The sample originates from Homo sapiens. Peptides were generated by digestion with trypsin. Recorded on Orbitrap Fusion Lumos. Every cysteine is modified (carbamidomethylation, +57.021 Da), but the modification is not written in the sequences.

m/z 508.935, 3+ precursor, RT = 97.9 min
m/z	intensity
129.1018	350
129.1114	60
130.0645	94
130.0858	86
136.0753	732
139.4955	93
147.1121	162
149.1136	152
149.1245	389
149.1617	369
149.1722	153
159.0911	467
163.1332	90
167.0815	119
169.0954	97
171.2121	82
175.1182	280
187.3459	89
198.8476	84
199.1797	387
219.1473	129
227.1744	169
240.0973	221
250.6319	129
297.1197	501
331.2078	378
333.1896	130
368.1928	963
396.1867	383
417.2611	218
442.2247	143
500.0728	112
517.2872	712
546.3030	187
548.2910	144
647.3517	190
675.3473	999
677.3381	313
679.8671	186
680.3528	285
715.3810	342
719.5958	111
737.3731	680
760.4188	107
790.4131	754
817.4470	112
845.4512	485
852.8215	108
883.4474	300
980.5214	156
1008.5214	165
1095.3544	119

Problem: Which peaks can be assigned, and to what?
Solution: {"y1": 175.1182, "y3": 331.2078, "y4": 517.2872, "y5": 680.3528, "y6": 737.3731, "b3": 417.2611, "b4": 546.3030, "b5": 675.3473, "b7": 845.4512, "b8": 1008.5214, "y4-NH3²⁺": 250.6319, "a1": 129.1114, "a5": 647.3517, "a8": 980.5214, "Y immonium": 136.0753, "W immonium": 159.0911}

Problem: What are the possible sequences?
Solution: RFLEELGYWGVR
Assignment confidence: high

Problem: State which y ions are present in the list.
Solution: y1, y3, y4, y5 and y6.